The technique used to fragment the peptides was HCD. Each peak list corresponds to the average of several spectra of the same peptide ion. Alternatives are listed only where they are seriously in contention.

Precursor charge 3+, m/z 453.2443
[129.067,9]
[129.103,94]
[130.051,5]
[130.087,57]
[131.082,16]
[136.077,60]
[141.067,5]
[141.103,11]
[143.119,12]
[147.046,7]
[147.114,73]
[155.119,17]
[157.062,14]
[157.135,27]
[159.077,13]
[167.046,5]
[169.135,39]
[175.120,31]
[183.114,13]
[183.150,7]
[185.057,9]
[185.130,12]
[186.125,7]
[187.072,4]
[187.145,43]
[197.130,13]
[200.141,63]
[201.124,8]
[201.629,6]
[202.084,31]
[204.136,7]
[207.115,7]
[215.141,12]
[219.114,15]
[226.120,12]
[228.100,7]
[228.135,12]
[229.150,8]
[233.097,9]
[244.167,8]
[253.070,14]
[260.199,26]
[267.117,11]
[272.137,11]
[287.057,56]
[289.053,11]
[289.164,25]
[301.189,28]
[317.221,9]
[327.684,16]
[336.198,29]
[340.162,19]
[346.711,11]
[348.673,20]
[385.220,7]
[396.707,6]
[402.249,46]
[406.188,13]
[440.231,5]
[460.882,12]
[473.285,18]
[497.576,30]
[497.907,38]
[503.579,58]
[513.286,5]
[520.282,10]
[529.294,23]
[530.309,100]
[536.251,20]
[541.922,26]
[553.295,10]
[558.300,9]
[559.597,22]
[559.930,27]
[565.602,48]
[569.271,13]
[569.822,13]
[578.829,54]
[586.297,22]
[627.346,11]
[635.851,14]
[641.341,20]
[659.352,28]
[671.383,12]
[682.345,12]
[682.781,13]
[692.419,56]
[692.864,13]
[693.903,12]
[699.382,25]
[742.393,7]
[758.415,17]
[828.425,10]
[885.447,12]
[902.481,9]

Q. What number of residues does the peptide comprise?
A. Residue count: 12.

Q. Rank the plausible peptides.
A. SNVRELEGALNR (confidence 0.99)

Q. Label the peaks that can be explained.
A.
530.309,y5
578.829,y10(2+)
402.249,y3
175.120,y1
202.084,b2
659.352,y6
289.164,y2
699.382,b6
529.294,y9(2+)
586.297,b5
641.341,y6-H2O
473.285,y4
635.851,y11(2+)
569.822,y10-H2O(2+)
569.271,b5-NH3
885.447,b8
671.383,a6
272.137,y2-NH3
828.425,b7
558.300,a5
185.057,b2-NH3
385.220,y3-NH3
201.629,y3(2+)
513.286,y5-NH3
440.231,b4-NH3

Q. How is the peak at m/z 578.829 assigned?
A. What appears at m/z 578.829 is y10(2+), namely the last 10 residues (VRELEGALNR), charge 2+.

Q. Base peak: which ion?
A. The peak at m/z 530.309 comes from y5, that is, the last 5 residues (GALNR), charge 1+.